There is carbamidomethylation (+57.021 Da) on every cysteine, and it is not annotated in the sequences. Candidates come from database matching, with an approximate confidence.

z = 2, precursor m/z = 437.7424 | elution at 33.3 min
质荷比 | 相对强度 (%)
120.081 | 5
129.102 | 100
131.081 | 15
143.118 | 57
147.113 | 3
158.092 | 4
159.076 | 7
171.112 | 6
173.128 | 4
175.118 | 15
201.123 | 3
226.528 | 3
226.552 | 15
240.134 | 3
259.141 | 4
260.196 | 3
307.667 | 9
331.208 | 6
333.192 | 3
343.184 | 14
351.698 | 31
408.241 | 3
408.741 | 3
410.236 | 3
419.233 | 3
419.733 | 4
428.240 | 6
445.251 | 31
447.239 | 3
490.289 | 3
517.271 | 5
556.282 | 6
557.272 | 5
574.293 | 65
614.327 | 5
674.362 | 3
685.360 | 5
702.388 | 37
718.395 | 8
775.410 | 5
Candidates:
1. VTNINWK: 0.90
PTMs: none
Intensity explained: 25%
Bond coverage: 5 of 6
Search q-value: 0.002
Protein: Uncharacterized protein (Ferpe_0597, H9UB34)
Organism: Fervidobacterium pennivorans
Neutral mass: 873.470 Da
Stretches of unproven order: N3-I4
Fragment assignments: 129.102 = y1-H2O, 147.113 = y1, 173.128 = a2, 201.123 = b2, 333.192 = y2, 410.236 = b4-H2O, 447.239 = y3, 674.362 = y5, 775.410 = y6

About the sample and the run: Origin (species): Fervidobacterium pennivorans DSM 9078. Conditions of this sample: strain: DSM 9078; genome: CP003260. Digestion protease: trypsin. MS instrument: Orbitrap Exploris 480.